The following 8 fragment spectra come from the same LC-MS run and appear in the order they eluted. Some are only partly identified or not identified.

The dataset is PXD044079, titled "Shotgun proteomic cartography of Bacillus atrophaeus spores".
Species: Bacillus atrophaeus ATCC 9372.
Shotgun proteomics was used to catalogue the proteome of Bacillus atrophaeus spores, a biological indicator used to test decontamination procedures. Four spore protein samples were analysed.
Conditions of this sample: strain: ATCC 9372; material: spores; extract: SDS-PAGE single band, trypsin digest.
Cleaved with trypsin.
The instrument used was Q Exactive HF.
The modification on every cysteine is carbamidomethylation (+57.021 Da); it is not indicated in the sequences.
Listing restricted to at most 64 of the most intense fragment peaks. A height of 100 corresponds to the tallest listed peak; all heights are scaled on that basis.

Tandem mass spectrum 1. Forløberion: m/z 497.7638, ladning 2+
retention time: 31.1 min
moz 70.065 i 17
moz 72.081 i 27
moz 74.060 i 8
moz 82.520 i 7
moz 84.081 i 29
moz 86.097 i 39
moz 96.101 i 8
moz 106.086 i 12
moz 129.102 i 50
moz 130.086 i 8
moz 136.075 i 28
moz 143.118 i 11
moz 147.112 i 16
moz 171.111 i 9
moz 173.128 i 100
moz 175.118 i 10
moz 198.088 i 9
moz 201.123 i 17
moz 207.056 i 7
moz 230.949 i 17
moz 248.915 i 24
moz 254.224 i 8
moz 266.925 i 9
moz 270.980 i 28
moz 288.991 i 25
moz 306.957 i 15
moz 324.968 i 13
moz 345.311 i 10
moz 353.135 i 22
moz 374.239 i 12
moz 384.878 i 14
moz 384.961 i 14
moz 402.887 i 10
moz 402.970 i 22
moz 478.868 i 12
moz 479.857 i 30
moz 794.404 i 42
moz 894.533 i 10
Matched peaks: 147.112 y1 +K, 374.239 y4 +AGV, 794.404 y7 +YEQ, 201.123 b2 +TV, 129.102 y1-H2O, 130.086 y1-NH3, 74.060 a1, 173.128 a2, 72.081 immonium V, 84.081 immonium K-NH3, 136.075 immonium Y
ID: TVYEQAGVK
How sure: 60%

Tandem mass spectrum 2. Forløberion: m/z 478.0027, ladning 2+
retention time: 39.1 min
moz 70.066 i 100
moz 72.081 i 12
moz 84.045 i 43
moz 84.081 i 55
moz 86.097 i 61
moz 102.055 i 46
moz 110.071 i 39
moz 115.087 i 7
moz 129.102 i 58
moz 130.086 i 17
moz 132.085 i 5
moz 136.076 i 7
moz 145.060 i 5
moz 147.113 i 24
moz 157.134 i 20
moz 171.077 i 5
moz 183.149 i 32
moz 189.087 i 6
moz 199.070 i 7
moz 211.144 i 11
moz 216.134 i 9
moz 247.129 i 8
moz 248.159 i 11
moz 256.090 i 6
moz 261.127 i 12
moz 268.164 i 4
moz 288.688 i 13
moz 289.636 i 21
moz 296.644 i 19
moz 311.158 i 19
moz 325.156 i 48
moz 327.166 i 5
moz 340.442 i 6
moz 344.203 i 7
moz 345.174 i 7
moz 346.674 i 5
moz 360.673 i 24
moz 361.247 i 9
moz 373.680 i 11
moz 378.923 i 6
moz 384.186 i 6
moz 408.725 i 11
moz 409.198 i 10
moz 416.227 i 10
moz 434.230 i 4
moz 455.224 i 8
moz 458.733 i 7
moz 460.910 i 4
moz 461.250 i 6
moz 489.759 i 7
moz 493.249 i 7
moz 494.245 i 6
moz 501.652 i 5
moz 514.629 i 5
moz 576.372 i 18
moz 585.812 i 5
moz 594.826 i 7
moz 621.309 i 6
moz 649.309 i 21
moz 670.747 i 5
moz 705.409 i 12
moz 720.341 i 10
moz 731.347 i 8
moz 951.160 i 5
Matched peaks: no ion series assigned
ID: unassigned

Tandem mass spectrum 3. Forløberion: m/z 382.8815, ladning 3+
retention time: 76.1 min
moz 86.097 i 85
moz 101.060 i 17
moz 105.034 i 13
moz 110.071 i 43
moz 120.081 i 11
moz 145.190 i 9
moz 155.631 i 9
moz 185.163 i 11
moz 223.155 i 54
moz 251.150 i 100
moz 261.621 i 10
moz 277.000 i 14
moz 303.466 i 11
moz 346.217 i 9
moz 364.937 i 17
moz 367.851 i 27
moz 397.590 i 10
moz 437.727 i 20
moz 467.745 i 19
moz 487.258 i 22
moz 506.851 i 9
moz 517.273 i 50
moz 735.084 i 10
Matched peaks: no ion series assigned
ID: not identified

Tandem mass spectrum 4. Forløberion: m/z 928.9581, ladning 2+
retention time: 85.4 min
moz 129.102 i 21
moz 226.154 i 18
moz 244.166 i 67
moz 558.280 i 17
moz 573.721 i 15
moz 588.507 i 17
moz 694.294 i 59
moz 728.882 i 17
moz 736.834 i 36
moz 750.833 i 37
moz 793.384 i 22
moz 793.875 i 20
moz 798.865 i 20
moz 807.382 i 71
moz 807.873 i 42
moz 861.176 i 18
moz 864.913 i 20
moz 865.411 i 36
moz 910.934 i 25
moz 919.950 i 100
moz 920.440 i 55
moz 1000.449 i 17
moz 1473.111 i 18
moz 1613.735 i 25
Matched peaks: no ion series assigned
ID: no peptide assigned

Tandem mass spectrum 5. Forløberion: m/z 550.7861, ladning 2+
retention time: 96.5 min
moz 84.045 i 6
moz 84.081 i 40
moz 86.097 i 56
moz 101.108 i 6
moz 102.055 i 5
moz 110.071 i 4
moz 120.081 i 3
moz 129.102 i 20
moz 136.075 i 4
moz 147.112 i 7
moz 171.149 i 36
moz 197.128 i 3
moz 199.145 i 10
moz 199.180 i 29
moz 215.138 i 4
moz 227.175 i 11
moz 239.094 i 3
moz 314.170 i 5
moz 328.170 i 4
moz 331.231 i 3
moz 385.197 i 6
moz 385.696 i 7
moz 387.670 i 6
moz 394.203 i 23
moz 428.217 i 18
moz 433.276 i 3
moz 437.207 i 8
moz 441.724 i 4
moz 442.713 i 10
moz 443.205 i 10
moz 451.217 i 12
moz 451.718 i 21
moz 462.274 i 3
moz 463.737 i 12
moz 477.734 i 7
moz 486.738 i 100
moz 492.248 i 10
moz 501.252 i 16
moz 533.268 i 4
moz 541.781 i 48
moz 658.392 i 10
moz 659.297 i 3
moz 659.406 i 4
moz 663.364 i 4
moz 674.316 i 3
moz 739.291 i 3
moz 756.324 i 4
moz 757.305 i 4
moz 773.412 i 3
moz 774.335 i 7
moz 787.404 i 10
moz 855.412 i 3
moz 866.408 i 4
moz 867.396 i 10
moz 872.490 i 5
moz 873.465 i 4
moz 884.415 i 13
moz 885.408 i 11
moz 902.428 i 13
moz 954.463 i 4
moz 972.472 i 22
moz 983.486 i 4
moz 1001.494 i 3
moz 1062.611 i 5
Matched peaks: no ion series assigned
ID: unassigned

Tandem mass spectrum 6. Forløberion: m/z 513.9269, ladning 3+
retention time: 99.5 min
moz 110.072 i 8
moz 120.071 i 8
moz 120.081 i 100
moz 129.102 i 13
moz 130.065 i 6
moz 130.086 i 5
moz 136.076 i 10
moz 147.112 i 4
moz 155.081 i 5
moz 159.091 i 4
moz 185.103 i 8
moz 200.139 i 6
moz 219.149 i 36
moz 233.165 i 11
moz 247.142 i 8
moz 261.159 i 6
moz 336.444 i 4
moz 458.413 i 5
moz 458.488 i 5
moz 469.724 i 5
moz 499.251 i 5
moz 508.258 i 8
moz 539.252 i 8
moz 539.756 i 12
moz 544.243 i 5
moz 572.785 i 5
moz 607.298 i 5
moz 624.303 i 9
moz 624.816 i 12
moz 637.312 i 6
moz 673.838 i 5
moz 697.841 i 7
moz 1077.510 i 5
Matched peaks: no ion series assigned
ID: no reliable match

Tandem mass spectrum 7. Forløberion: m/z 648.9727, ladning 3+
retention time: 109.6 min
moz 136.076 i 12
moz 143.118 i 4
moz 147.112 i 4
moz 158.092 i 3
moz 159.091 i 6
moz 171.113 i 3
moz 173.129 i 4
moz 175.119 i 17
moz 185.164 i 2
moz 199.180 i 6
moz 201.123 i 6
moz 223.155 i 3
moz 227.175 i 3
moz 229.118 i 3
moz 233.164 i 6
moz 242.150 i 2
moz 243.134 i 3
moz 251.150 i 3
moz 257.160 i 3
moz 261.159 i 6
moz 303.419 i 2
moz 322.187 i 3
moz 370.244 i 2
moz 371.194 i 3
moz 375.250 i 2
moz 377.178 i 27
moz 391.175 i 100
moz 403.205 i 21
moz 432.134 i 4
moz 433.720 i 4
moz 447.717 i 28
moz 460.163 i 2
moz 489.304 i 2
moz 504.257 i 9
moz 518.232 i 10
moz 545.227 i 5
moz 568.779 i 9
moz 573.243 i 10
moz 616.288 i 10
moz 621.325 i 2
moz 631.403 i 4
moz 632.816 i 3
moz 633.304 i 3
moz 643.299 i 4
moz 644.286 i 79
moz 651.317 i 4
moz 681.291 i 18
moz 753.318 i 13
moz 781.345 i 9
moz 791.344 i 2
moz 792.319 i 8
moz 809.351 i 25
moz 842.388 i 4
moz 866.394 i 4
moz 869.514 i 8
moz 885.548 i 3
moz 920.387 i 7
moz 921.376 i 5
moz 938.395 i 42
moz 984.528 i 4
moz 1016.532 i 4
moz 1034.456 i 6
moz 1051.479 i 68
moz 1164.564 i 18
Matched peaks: no ion series assigned
ID: no reliable match

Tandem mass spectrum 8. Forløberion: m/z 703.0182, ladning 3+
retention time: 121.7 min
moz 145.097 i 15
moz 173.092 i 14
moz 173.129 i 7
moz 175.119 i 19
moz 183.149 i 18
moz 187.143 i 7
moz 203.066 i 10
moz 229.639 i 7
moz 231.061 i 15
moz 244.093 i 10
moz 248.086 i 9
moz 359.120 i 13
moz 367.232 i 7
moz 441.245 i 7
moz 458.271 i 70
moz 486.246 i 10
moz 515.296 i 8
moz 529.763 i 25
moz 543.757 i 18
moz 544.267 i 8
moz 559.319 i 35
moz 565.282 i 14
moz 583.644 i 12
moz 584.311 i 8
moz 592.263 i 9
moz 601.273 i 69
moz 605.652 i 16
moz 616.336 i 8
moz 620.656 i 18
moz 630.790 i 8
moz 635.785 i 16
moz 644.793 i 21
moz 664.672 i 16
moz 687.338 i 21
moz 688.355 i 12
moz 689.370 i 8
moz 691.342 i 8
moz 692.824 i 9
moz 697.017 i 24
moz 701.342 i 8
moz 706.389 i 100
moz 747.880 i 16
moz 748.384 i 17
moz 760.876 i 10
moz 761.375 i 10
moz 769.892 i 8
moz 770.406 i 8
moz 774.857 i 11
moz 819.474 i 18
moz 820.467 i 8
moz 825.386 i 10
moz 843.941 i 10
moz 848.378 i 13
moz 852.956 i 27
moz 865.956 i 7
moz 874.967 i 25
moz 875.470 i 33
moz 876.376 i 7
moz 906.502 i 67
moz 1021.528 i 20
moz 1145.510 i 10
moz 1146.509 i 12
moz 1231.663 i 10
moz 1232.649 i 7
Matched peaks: no ion series assigned
ID: none found